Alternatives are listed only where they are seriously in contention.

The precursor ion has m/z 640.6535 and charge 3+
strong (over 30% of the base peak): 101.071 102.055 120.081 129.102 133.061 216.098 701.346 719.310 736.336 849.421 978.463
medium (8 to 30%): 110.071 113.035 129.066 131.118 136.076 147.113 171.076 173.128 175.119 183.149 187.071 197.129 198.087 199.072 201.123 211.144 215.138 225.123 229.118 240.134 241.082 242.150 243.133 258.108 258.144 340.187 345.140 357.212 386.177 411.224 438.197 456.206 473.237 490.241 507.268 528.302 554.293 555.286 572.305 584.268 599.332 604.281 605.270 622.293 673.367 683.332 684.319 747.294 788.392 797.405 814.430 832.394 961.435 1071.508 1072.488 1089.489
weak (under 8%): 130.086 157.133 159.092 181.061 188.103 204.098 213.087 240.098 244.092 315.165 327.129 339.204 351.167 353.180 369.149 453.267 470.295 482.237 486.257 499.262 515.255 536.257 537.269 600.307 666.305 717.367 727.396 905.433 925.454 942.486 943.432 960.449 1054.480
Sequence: TNEKVELQELNDRFAN
Certainty: 99%
Modified residues: none
Elemental formula: C81H130N24O30
Explained intensity: 68%
Precursor neutral mass: 1918.939 Da
Order not shown by the fragments: T1-N2
Explained peaks:
101.071  imm Q
102.055  imm E
120.081  imm F
133.061  y1
187.071  y2-NH3
188.103  a2
198.087  b2-H2O
199.072  b2-NH3
201.123  int. VE-CO
204.098  y2
215.138  int. EL-CO
216.098  b2
225.123  int. EL-H2O
229.118  int. VE
240.098  int. QE-H2O
240.134  int. EK-H2O
242.150  int. LQ
243.133  int. EL
244.092  int. NE
258.108  int. QE
258.144  int. EK
327.129  b3-H2O
339.204  int. EKV-H2O
345.140  b3
351.167  y3
357.212  int. EKV
386.177  int. NDR
456.206  b4-NH3
470.295  int. KVEL
473.237  b4
486.257  int. EKVE
490.241  y4-NH3
499.262  int. LNDR
507.268  y4
554.293  b5-H2O
572.305  b5
604.281  y5-H2O
605.270  y5-NH3
622.293  y5
683.332  b6-H2O
684.319  b6-NH3
701.346  b6
719.310  y6-NH3
736.336  y6
797.405  b7-NH3
814.430  b7
832.394  y7-NH3
849.421  y7
925.454  b8-NH3
942.486  b8
960.449  y8-H2O
961.435  y8-NH3
978.463  y8
1089.489  y9-NH3

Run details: The sample originates from Homo sapiens. Recorded for this sample: material: peripheral blood mononuclear cells; treatment: inflammatory stimulation; extract: nuclear proteins; method: Q Exactive LC-MS/MS. Precursors were fragmented using HCD.